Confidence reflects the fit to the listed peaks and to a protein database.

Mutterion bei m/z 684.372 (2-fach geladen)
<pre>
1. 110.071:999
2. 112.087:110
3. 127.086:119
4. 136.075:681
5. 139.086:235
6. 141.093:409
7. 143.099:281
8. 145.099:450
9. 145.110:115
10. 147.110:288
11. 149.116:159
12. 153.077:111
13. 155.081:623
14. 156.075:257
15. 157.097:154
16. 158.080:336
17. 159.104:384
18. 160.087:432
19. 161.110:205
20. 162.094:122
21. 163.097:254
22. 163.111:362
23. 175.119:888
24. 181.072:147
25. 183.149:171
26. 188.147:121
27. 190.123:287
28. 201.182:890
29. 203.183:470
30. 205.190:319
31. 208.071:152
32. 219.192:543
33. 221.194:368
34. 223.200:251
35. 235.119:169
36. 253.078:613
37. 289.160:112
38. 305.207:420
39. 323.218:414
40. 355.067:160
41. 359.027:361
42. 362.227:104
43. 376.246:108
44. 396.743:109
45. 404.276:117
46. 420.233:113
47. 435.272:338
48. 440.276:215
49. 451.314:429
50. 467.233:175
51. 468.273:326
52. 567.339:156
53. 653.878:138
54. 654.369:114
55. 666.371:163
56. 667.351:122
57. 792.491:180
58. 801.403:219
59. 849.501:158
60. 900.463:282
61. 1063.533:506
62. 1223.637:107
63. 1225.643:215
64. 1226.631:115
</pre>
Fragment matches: 175.119 -> y_1, 435.272 -> y_3, 801.403 -> y_6, 900.463 -> y_7, 468.273 -> b_1, 567.339 -> b_2, 467.233 -> b_5^2+, 440.276 -> a_1, 110.071 -> imm H, 112.087 -> imm R-NH3, 136.075 -> imm Y
Proposed sequence: [iTRAQ8plex]-YVHNDIFR, probability 0.90
Molecular formula: C56[13C]7H94N17[15N]O16
Bond coverage: 4 of 7
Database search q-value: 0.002
Source protein: Putative ras GTPase-activating protein-binding protein 2 (C7M84_003738, A0A3R7P7H2)
Specificity: one end was not made by the enzyme

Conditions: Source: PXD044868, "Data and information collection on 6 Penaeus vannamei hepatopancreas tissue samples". The material is from Penaeus vannamei. Experimental condition: material: hepatopancreas; treatment: white spot syndrome virus infection; time: 12 h post infection. Digestion: trypsin. The mass spectrometer was Q Exactive HF.